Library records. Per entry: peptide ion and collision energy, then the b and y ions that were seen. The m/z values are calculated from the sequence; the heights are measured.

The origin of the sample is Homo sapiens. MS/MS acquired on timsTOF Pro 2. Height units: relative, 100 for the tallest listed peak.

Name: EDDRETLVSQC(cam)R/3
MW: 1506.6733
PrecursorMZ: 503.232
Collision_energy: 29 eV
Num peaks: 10
335.150 100 y2
550.240 96 y4
632.309 79 y10 2+
645.247 62 b5
649.309 54 y5
689.823 72 y11 2+
746.295 79 b6
762.393 85 y6
859.379 52 b7
958.448 78 b8

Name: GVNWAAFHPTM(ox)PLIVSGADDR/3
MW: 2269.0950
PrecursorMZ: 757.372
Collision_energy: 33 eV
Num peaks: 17
271.140 53 b3
442.214 28 b8 2+
457.219 26 b4
528.257 16 b5
533.231 48 y5
599.294 25 b6
620.263 41 y6
719.332 100 y7
719.850 43 b13 2+
746.362 60 b7
762.877 59 y14 2+
832.416 37 y8
836.412 37 y15 2+
871.930 20 y16 2+
1000.488 34 y18 2+
1042.553 31 y10
1057.510 21 y19 2+

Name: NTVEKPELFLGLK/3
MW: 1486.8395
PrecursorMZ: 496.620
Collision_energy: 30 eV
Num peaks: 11
317.218 53 y3
430.302 32 y4
522.826 68 y9 2+
577.371 100 y5
587.348 21 y10 2+
636.882 60 y11 2+
687.406 44 y12 2+
690.455 30 y6
819.497 32 y7
916.550 43 y8
1044.645 25 y9

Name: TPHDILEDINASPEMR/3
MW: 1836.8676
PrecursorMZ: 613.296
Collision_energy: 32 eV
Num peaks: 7
451.194 34 b4
532.255 71 y4
564.278 100 b5
619.287 83 y5
690.324 66 y6
804.367 39 y7
921.431 75 b8

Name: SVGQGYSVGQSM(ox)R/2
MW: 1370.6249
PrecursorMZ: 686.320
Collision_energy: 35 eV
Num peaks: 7
594.266 69 y5
679.305 100 b7
693.335 59 y6
780.367 50 y7
943.430 38 y8
1000.452 84 y9
1185.532 53 y11

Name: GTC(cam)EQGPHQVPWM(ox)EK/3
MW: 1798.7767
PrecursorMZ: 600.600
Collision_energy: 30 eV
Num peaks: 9
353.665 37 y5 2+
584.284 57 y9 2+
612.795 42 y10 2+
633.230 46 b6
676.824 25 y11 2+
706.323 100 y5
741.346 27 y12 2+
805.391 18 y6
821.361 33 y13 2+

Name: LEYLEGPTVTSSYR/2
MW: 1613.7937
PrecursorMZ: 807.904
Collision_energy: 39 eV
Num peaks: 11
406.197 84 b3
512.246 68 y4
519.281 41 b4
613.294 76 y5
648.324 65 b5
705.345 85 b6
712.362 78 y6
910.463 69 y8
967.484 76 y9
1096.527 100 y10
1209.611 31 y11

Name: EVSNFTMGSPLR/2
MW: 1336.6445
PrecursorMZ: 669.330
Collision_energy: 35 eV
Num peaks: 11
385.256 31 y3
430.193 27 b4
472.288 40 y4
529.309 71 y5
577.262 10 b5
660.350 92 y6
678.309 22 b6
761.397 100 y7
908.466 41 y8
1022.509 15 y9
1109.541 34 y10

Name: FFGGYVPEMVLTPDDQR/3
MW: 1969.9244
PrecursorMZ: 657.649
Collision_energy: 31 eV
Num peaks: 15
295.144 46 b2
303.178 58 y2
315.646 96 y5 2+
366.170 87 y6 2+
409.187 43 b4
533.231 80 y4
572.250 40 b5
630.284 100 y5
671.319 47 b6
731.332 96 y6
844.416 21 y7
897.414 40 b8
912.435 75 y16 2+
1028.455 41 b9
1127.523 46 b10

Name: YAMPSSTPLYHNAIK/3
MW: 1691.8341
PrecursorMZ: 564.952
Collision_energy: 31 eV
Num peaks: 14
445.277 47 y4
478.272 100 y8 2+
528.795 58 y9 2+
582.336 48 y5
615.828 44 y11 2+
637.265 65 b6
664.354 55 y12 2+
729.874 45 y13 2+
745.399 40 y6
858.483 27 y7
955.536 42 y8
1056.584 25 y9
1230.648 33 y11
1327.700 32 y12

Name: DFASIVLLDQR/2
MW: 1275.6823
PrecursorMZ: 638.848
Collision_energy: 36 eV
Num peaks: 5
531.289 100 y4
644.373 56 y5
743.441 49 y6
943.557 66 y8
1014.594 62 y9

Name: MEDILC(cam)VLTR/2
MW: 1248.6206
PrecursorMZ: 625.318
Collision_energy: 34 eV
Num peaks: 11
261.090 31 b2
276.167 18 y2
376.117 49 b3
389.251 26 y3
488.319 20 y4
489.201 16 b4
648.350 100 y5
761.434 34 y6
874.518 12 y7
989.545 22 y8
1118.587 19 y9

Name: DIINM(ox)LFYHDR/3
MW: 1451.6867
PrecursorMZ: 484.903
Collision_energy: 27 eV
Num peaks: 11
290.146 80 y2
425.714 99 y6 2+
427.205 53 y3
499.232 82 y7 2+
556.253 96 y8 2+
590.268 100 y4
603.281 46 b5
612.795 82 y9 2+
737.337 85 y5
850.421 66 y6
997.456 68 y7

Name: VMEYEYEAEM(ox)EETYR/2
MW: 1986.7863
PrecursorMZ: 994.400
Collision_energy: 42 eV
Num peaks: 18
338.182 47 y2
360.159 100 b3
523.222 44 b4
568.273 36 y4
652.265 39 b5
697.315 33 y5
815.328 19 b6
844.351 23 y6
944.371 28 b7
973.393 21 y7
1015.408 28 b8
1044.430 17 y8
1144.450 52 b9
1173.473 19 y9
1291.486 48 b10
1336.536 25 y10
1465.579 22 y11
1628.642 11 y12